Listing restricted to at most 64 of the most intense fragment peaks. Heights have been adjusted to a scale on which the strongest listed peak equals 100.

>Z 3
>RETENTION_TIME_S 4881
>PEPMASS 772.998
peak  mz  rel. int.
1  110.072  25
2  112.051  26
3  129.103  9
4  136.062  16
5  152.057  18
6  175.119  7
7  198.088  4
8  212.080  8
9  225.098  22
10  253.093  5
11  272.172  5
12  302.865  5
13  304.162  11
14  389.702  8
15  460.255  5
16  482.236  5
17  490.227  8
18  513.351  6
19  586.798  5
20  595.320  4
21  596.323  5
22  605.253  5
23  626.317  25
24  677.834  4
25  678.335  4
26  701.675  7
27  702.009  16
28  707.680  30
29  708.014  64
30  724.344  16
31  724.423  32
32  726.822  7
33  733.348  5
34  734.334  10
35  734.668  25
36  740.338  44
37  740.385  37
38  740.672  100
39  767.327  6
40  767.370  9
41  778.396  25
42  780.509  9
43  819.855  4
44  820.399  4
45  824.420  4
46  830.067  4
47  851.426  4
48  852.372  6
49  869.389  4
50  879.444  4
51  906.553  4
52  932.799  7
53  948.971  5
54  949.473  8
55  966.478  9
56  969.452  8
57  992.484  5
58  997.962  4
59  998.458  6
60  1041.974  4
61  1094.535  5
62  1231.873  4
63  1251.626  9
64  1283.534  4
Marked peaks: 175.119 y1, 304.162 y2, 490.227 y4, 605.253 y5, 733.348 y6, 225.098 b2, 482.236 b5, 767.370 b8, 726.822 y12-H3PO4++, 819.855 y14-H3PO4++, 869.389 y15-H3PO4++, 997.962 y18-H3PO4++, 949.473 b10-H3PO4, 740.338 parent-H3PO4+++, 767.327 parent-NH3+++, 110.072 imm(H), 740.672 parent-H3PO4+++ M+1, 998.458 y18-H3PO4++ M+1
Peptide call: HSSGIVADLS(ph)EQS(ph)LKDGEER
Certainty: 99%
Alternative assignments: -
Mods: phosphorylation on S10 and phosphorylation on S13
Calculated mass: 2315.9672 Da
Intensity explained: 35%
Organism: Homo sapiens
Order taken from the database: H1-S2, S3-I5, V6-D8, L9-L14, G17-E18

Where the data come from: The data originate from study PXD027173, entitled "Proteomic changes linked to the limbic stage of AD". Sample source (organism): Homo sapiens. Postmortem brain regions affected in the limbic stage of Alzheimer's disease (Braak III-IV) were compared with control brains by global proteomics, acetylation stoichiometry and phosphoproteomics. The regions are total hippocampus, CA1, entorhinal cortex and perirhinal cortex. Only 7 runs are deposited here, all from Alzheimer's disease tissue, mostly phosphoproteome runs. Sample conditions: material: brain tissue, entorhinal cortex; clinical group: Alzheimer's disease (Braak stage III-IV); extract: Fe(III)-IMAC phosphopeptide enrichment. The protease used was trypsin. Instrument: Q Exactive HF (fragmentation by HCD).